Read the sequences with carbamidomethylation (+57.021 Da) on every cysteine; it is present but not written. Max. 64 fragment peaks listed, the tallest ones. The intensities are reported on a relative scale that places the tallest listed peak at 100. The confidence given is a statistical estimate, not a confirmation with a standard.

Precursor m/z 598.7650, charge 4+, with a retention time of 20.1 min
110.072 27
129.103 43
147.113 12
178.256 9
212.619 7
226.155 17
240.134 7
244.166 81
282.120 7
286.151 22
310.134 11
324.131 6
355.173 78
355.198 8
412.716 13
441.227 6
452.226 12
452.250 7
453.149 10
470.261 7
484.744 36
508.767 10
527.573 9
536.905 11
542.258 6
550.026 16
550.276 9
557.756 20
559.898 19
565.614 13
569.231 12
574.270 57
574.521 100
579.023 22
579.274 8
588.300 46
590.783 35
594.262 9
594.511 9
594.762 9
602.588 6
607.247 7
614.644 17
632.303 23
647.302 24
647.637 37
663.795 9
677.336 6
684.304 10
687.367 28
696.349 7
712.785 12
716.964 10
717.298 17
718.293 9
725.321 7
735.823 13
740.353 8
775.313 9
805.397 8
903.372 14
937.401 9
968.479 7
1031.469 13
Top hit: RES[+79.9663]PPAGQKT[+79.9663]PDSGHVSQEPK - 0.99
Calculated monoisotopic mass: 2391.0257 Da
Precursor error: +2.2 ppm
Share of listed intensity explained: 80%
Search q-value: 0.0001
From protein: Rap1 GTPase-activating protein 1 (Rap1gap, A2ALS5)
Observed mass: 2391.031 Da
Stretches of unproven order: R1-E2, S17-E19
Marked peaks:
  110.072 imm(H)
  129.103 y1-18
  147.113 y1
  226.155 y2-18
  244.166 y2
  282.120 internal-SGH
  286.151 b2
  324.131 b5^2
  355.173 b3-98
  355.198 y3-18
  412.716 y7^2
  441.227 y8^2
  452.226 b4-98
  453.149 b3
  484.744 y9^2
  542.258 y10^2
  557.756 b10-98^2
  569.231 b15^3
  574.270 precursor-98^4
  574.521 precursor-98^4 13C
  588.300 y5
  590.783 y11^2
  594.262 precursor-18^4
  594.511 precursor-17^4
  594.762 precursor-17^4 13C
  632.303 y12-98^2
  647.302 y18^3
  647.637 y18^3 13C
  663.795 b12-98^2
  677.336 b7-98
  687.367 y6
  696.349 y13-98^2
  712.785 b12^2
  716.964 b19^3
  717.298 b19^3 13C
  718.293 b6
  735.823 b14-98^2
  775.313 b7
  805.397 b8-98
  903.372 b8
  968.479 y9
  1031.469 b9

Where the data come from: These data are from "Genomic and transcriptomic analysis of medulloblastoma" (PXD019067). Species sampled: Mus musculus. The peptides result from digestion with trypsin. The instrument used was LTQ Orbitrap Elite.